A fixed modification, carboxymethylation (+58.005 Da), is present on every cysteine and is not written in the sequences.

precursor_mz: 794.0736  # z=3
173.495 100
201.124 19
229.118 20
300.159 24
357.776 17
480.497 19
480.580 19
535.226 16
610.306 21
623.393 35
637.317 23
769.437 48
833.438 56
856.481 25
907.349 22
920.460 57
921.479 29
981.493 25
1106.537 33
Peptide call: DLAFVGM(ox)LNEIAAVSPVAM(ox)PFR
Confidence: 90%
Runners-up: none in contention
Modifications: oxidation on M7 and oxidation on M19; Formula: C107H170N26O31S2; Monoisotopic mass: 2379.1967 Da; Precursor mass error: +1.0 ppm; Matched intensity: 46%; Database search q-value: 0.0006; Order taken from the database: D1-L2, F4-E10, I11-V14, P16-V17, A18-R22
Peak annotations:
173.495 100 none
201.124 19 a2+
229.118 20 b2+
300.159 24 b3+
357.776 17 none
480.497 19 none
480.580 19 none
535.226 16 none
610.306 21 none
623.393 35 none
637.317 23 y5+
769.437 48 y7-CH4SO+
833.438 56 y7+
856.481 25 none
907.349 22 none
920.460 57 y8+
921.479 29 none
981.493 25 none
1106.537 33 b10+

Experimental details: Sample organism: Sus scrofa. Sample conditions: material: vocal fold; treatment: decellularized. Proteolysis: trypsin. Measured on Orbitrap Fusion.